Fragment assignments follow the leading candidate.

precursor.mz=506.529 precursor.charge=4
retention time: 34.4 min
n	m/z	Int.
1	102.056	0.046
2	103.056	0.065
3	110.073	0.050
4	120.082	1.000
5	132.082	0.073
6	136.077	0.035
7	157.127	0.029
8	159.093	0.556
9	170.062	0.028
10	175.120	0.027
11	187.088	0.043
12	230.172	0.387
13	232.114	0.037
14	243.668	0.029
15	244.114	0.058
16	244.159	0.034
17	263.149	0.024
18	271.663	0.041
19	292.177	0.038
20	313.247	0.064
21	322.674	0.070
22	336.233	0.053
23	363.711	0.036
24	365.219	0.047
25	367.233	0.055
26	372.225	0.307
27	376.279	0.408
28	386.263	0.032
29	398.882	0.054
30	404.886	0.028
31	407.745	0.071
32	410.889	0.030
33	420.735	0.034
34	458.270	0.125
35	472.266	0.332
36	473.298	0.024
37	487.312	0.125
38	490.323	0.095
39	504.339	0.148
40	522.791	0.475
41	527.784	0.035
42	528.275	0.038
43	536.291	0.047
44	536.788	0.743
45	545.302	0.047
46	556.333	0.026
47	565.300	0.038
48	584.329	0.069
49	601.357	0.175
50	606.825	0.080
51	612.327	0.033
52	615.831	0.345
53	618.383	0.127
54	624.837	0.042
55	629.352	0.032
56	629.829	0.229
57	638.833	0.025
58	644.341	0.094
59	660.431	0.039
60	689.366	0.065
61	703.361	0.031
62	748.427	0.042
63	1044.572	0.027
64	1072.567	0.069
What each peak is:
120.082	F immonium
536.788	b7(2+)
159.093	W immonium
376.279	y1
230.172	intact tag
472.266	b6(2+)
372.225	b4(2+)
629.829	b8(2+)
601.357	y3-NH3
504.339	y2
618.383	y3
487.312	y2-NH3
407.745	b5(2+)
1072.567	b7
102.056	E immonium
748.427	y4-NH3
528.275	b7-NH3(2+)
363.711	b4-NH3(2+)
527.784	b7-H2O(2+)
244.159	y2-NH3(2+)
703.361	b9(2+)
1044.572	a7
473.298	K[+229.1629]D internal
What it could be:
1. NRK[+229.1629]DAEEWFNQK[+229.1629]	very strong
Elemental formula: C84[13C]8H141N23[15N]2O26; Matched intensity: 65%; Cleavages seen: 8 of 11; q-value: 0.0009; Precursor neutral mass: 2022.087 Da; Order not fixed by the main ion series: N1-D4

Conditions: Conditions of this sample: organism: Mus musculus; material: skin; treatment: vehicle (propylene glycol, ethanol, water); time: 1 week; fraction: 4. The proteins underwent trypsin digestion. Fragmentation: HCD; instrument: Q Exactive.